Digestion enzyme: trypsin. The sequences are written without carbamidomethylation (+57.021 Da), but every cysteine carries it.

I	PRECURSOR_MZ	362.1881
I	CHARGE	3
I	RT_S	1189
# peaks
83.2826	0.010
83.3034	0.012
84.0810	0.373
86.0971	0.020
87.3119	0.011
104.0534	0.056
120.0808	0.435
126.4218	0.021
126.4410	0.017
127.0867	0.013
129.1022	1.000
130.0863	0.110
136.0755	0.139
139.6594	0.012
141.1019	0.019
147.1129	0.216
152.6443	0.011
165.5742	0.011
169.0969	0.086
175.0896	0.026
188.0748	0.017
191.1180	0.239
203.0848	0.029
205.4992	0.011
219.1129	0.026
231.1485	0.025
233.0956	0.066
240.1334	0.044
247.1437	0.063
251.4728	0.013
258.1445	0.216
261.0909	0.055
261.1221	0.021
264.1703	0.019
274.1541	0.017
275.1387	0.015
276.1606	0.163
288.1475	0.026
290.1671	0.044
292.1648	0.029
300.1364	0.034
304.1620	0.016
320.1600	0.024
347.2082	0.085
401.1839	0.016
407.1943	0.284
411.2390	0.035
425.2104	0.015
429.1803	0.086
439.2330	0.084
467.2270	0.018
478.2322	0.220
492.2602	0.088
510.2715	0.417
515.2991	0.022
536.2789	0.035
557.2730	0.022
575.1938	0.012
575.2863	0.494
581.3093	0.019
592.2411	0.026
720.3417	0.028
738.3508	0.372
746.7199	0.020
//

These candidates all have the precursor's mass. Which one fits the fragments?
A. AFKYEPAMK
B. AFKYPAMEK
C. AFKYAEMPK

The answer is B, AFKYPAMEK. The matched b and y ions number 8 for A, 10 for B and 8 for C.

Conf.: 0.99
Ions assigned:
84.0810  imm K-NH3
104.0534  imm M
120.0808  imm F
129.1022  y1-H2O
130.0863  y1-NH3
136.0755  imm Y
141.1019  int(PA-CO)
147.1129  y1
169.0969  int(PA)
175.0896  int(AM-CO)
191.1180  a2
203.0848  int(AM)
219.1129  b2
233.0956  int(ME-CO)
258.1445  y2-H2O
261.0909  int(ME)
261.1221  int(YP)
264.1703  int(KY-CO)
288.1475  y5++
292.1648  int(KY)
300.1364  int(PAM)
304.1620  b5++
347.2082  b3
407.1943  y3
425.2104  y7-NH3++
429.1803  int(PAME)
439.2330  int(FKY)
478.2322  y4
492.2602  b4-H2O
510.2715  b4
557.2730  y5-H2O
575.2863  y5
720.3417  y6-H2O
738.3508  y6